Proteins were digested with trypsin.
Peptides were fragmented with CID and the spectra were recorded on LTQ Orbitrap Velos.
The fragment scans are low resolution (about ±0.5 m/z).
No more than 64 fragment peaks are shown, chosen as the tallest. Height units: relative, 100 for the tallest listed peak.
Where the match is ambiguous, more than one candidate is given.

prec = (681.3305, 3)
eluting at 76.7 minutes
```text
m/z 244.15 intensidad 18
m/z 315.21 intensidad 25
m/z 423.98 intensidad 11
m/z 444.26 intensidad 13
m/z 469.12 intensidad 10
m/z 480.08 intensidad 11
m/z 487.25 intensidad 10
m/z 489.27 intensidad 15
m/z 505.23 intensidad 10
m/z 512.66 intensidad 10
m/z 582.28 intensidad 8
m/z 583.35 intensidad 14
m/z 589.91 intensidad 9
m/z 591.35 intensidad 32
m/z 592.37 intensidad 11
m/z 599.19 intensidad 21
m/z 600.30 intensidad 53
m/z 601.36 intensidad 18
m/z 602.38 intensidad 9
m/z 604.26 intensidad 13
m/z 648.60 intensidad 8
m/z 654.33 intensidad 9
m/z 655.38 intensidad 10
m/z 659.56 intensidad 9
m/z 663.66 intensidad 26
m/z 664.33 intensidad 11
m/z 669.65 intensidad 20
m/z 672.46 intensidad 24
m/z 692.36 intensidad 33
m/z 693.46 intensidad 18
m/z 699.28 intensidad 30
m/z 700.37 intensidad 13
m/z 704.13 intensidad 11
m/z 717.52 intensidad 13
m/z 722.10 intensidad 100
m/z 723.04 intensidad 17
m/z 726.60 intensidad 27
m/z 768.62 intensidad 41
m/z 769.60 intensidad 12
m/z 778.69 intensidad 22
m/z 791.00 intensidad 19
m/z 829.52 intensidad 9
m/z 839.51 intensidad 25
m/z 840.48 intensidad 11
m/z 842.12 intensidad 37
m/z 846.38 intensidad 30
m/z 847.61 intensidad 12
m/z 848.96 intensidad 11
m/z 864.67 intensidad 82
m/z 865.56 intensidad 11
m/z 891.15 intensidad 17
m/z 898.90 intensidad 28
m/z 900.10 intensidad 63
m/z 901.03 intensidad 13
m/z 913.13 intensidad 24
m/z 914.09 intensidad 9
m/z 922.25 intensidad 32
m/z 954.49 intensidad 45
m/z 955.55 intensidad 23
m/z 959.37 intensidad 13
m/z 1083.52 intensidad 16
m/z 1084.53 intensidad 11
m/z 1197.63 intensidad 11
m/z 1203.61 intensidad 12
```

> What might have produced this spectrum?
AQESAIVM(+15.99)LEDFTFEAPK
Confidence in the match: very strong

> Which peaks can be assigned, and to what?
722.10 = y12++, 864.67 = b15++, 900.10 = b16++, 600.30 = b6, 954.49 = y8, 692.36 = y6, 922.25 = y16++, 591.35 = y5, 846.38 = b8, 699.28 = b7, 726.60 = b13++, 839.51 = y7, 315.21 = y3, 672.46 = y11++, 955.55 = y8 isotope, 778.69 = y13++, 791.00 = b14-H2O++, 693.46 = y6 isotope, 244.15 = y2, 601.36 = b6 isotope, 1083.52 = y9, 700.37 = b7 isotope, 444.26 = y4, 717.52 = b13-H2O++, 1203.61 = b11, 592.37 = y5 isotope, 840.48 = y7 isotope, 1084.53 = y9 isotope, 487.25 = b5, 582.28 = b6-H2O

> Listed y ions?
y2, y3, y4, y5, y6, y7, y8, y9, y11, y12, y13 and y16.

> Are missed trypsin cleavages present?
No.

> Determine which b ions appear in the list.
b5, b6, b7, b8, b11, b13, b15 and b16.

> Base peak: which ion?
The ion y12++ accounts for m/z 722.10: the last 12 residues (VMLEDFTFEAPK), charge 2+.